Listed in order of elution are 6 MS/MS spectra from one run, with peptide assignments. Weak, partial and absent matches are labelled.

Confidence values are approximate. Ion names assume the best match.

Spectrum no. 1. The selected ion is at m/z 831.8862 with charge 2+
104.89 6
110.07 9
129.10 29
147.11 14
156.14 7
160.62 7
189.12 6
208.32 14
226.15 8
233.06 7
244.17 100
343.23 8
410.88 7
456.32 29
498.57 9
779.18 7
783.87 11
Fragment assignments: 147.11 = y1, 244.17 = y2, 343.23 = y3, 456.32 = y4, 129.10 = y1-H2O, 226.15 = y2-H2O
Shortlist:
- NSEM(+15.99)ENENDKIVPK (confidence 90%)
From protein: DCC-interacting protein 13-beta (APPL2, Q8NEU8); Measured neutral mass: 1661.758 Da; Residues the ladder does not order: N1-K10

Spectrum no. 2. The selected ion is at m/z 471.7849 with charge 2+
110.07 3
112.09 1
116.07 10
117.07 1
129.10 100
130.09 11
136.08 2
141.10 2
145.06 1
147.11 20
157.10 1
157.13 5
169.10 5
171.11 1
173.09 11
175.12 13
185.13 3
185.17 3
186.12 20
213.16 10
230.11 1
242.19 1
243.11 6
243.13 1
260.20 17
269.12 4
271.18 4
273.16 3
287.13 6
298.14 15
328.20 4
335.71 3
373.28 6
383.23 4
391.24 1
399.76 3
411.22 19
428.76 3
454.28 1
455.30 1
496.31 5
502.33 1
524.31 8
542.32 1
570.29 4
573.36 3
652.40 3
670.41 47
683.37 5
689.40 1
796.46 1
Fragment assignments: 147.11 = y1, 260.20 = y2, 373.28 = y3, 502.33 = y4, 573.36 = y5, 670.41 = y6, 335.71 = y6 2+, 399.76 = y7 2+, 145.06 = b2, 273.16 = b3, 570.29 = b6, 683.37 = b7, 796.46 = b8, 129.10 = y1-H2O, 130.09 = y1-NH3, 242.19 = y2-H2O, 652.40 = y6-H2O, 117.07 = a2, 298.14 = internal-PAE, 411.22 = internal-PAEL, 524.31 = internal-PAELL
Shortlist:
- SGKPAELLK (confidence 99%)
From protein: Transketolase (TKT, P29401); Measured neutral mass: 941.555 Da; Residues the ladder does not order: S1-G2

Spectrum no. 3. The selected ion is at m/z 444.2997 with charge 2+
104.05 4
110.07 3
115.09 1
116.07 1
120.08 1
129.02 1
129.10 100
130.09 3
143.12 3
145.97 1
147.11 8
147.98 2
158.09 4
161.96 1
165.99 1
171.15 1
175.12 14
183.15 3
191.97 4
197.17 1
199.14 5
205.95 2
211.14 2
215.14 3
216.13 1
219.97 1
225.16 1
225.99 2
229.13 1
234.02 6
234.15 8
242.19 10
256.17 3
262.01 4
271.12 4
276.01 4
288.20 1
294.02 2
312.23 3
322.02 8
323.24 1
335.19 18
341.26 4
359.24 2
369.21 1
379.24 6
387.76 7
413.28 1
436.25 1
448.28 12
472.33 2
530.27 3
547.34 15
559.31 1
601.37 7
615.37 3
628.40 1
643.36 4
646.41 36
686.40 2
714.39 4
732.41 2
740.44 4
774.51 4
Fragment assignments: 147.11 = y1, 234.15 = y2, 335.19 = y3, 448.28 = y4, 547.34 = y5, 646.41 = y6, 774.51 = y7, 387.76 = y7 2+, 242.19 = b2, 341.26 = b3, 129.10 = y1-H2O, 130.09 = y1-NH3, 216.13 = y2-H2O, 628.40 = y6-H2O, 379.24 = y7-NH3 2+, 225.16 = b2-NH3, 323.24 = b3-H2O, 312.23 = internal-VVI, 413.28 = internal-VVIT
Shortlist:
- LKVVITSK (confidence 99%)
From protein: 1,4-alpha-glucan-branching enzyme (GBE1, Q04446); Measured neutral mass: 886.585 Da; Residues the ladder does not order: none

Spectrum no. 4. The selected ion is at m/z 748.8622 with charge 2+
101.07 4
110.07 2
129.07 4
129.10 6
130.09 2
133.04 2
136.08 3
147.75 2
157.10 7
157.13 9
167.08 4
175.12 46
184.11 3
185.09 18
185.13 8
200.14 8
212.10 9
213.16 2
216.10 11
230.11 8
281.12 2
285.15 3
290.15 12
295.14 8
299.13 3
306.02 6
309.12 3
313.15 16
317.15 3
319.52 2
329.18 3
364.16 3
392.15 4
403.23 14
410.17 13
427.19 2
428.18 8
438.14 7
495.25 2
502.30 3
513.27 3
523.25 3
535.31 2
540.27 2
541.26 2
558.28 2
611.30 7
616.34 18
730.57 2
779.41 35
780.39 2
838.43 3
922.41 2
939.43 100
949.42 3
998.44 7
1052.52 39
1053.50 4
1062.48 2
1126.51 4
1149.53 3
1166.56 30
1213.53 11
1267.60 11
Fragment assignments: 175.12 = y1, 290.15 = y2, 403.23 = y3, 502.30 = y4, 616.34 = y5, 779.41 = y6, 939.43 = y7, 1052.52 = y8, 1166.56 = y9, 1267.60 = y10, 129.07 = b2, 230.11 = b3, 558.28 = b6, 922.41 = y7-NH3, 1149.53 = y9-NH3, 212.10 = b3-H2O, 313.15 = b4-H2O, 427.19 = b5-H2O, 428.18 = b5-NH3, 540.27 = b6-H2O, 541.26 = b6-NH3, 101.07 = a2, 213.16 = internal-VL, 216.10 = internal-TN, 299.13 = internal-TTN-H2O, 317.15 = internal-TTN, 329.18 = internal-TNI, 438.14 = internal-C(+57.02)YN, 133.04 = imm C(cam), 136.08 = imm Y
Shortlist:
- GATTNIC(+57.02)YNVLDR (confidence 99%)
From protein: Acetyl-coenzyme A synthetase, cytoplasmic (ACSS2, Q9NR19); Measured neutral mass: 1495.710 Da; Residues the ladder does not order: G1-A2

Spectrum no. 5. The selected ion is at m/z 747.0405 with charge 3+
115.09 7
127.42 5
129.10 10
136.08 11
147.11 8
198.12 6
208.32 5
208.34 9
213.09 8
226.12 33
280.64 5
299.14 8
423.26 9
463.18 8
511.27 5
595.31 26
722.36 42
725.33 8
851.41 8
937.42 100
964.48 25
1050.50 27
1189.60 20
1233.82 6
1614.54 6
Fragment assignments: 147.11 = y1, 423.26 = y3, 722.36 = y6, 851.41 = y7, 964.48 = y8, 1189.60 = y10, 595.31 = y10 2+, 725.33 = b5, 937.42 = b7, 1050.50 = b8, 129.10 = y1-H2O, 299.14 = a2, 198.12 = internal-PQ-CO, 213.09 = internal-PD, 226.12 = internal-PQ, 463.18 = internal-PSDY, 136.08 = imm Y
Shortlist:
- YYRQNPDIPQLEPSDYLK (confidence 90%)
From protein: Peroxisomal bifunctional enzyme (EHHADH, Q08426); Measured neutral mass: 2238.100 Da; Residues the ladder does not order: Y1-N5, P6-D7, P9-Q10, P13-D15, Y16-L17

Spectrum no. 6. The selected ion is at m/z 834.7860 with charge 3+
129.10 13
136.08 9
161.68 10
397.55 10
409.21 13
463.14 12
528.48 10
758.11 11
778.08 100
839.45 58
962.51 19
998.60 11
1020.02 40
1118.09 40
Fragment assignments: 839.45 = y16 2+, 962.51 = y18 2+, 1020.02 = y19 2+, 1118.09 = y21 2+, 778.08 = y22 3+, 409.21 = internal-PPVD
Shortlist:
- GLPPVDFVPPIGVESREPADAAIR (confidence 60%)
- something else (confidence 40%)
Measured neutral mass: 2501.336 Da

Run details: Sample origin: Homo sapiens. Recorded for this sample: run type: fraction series; material: kidney cortex biopsy, pooled; fraction: gel slice 10. Peptides were produced with trypsin as the protease. The experiment used Q Exactive HF as its mass spectrometer.